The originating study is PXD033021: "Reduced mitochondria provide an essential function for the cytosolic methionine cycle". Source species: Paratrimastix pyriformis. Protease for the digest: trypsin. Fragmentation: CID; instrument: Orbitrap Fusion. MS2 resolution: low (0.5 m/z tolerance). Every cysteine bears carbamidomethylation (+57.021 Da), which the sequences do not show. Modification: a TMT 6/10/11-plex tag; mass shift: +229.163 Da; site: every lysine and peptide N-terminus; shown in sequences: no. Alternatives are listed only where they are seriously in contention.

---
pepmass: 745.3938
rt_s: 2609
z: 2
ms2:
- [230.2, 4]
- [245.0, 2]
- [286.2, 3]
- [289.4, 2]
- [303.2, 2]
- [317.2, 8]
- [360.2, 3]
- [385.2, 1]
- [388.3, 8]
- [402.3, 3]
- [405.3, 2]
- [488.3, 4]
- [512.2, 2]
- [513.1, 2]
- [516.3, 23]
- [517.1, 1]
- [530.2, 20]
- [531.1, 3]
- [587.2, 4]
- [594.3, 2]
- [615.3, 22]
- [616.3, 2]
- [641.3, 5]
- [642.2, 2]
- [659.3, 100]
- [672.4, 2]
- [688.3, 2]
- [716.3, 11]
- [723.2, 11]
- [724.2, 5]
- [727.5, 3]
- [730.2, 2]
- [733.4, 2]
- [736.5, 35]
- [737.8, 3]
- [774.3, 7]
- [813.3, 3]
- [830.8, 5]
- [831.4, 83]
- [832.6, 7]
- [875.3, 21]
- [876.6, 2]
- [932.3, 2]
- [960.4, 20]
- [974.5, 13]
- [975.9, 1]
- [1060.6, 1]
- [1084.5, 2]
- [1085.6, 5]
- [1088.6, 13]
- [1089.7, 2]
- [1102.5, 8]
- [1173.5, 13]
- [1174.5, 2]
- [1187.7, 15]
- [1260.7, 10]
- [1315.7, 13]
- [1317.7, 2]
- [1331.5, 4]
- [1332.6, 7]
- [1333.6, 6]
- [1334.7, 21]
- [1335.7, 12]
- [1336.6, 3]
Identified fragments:
y_5 659.3
b_6 831.4
prec-H2O++ 736.5
b_3 516.3
b_4 615.3
y_7 875.3
b_7 960.4
y_4 530.2
b_9 1187.7
b_10 1315.7
y_8 974.5
b_8 1088.6
y_10 1173.5
b_5 716.3
y_9 1102.5
b_2 388.3
b_1 317.2
y_6 774.3
y_5-H2O 641.3
y_9-NH3 1085.6
a_3 488.3
a_2 360.2
b_6-H2O 813.3
y_4 iso1 531.1
y_3 402.3
y_2-NH3 286.2
y_2 303.2
y_4-H2O 512.2
a_5 688.3
y_10 iso1 1174.5
b_4 iso1 616.3
y_9-H2O 1084.5
b_8 iso1 1089.7
b_3 iso1 517.1
Hits:
1. SAQVTDEQVQR	secure
Precursor mass error: -0.3 ppm
Explained intensity: 78%
Bonds covered: 10 of 10
Source protein: Malic enzyme (PAPYR_8487, A0ABQ8UD51)
Protein positions: 419-429
Neutral mass: 1488.773 Da
Specificity: one end was not made by the enzyme
Order taken from the database: none